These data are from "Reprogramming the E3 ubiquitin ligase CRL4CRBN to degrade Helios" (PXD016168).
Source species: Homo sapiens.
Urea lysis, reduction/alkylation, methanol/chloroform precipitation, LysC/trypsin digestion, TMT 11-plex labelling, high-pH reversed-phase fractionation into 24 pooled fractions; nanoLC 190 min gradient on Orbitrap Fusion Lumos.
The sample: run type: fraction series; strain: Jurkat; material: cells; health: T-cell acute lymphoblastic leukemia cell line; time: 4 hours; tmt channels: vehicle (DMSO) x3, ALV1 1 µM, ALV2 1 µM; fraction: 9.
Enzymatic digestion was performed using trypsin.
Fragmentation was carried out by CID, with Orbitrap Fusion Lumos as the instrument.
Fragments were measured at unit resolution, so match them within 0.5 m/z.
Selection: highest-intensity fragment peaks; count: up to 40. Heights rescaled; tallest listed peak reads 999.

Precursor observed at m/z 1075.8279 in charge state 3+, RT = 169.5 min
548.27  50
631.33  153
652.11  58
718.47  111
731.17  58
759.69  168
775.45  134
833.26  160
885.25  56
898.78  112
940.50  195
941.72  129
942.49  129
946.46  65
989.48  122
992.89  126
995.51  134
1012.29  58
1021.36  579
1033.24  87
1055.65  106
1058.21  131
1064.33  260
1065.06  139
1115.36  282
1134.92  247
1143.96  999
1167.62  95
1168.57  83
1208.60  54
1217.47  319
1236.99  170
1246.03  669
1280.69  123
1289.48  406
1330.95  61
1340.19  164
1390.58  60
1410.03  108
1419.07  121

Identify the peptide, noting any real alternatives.
(+42.01)-SLFGTTSGFGTSGTSMFGSATTDNHNPM(+15.99)K(+229.16) (highly likely, 90%); else (+42.01)-SLFGTTSGFGTSGTSM(+15.99)FGSATTDNHNPMK(+229.16) (less likely, 5%)

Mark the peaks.
548.27 is b5+; 631.33 is b6-H2O+; 652.11 is y9++; 718.47 is b7-H2O+; 731.17 is y11++; 759.69 is y12++; 775.45 is b8-H2O+; 898.78 is y14++; 940.50 is b9+; 946.46 is y26+++; 992.89 is y16++; 995.51 is y27+++; 1021.36 is y17++; 1055.65 is y18-H2O++; 1064.33 is y18++; 1115.36 is y19++; 1143.96 is y20++; 1167.62 is b12-H2O+; 1168.57 is b12-H2O+ M+1; 1217.47 is y21++; 1246.03 is y22++; 1289.48 is y23++; 1390.58 is y25++; 1419.07 is y26++

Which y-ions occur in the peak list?
y9, y11, y12, y14, y16, y17, y18, y19, y20, y21, y22, y23, y25, y26 and y27.

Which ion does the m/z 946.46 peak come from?
That's y26+++ at m/z 946.46, in other words the last 26 residues (GTTSGFGTSGTSMFGSATTDNHNPMK), charge 3+.

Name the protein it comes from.
mRNA export factor RAE1 (RAE1, P78406), residues 2 to 30.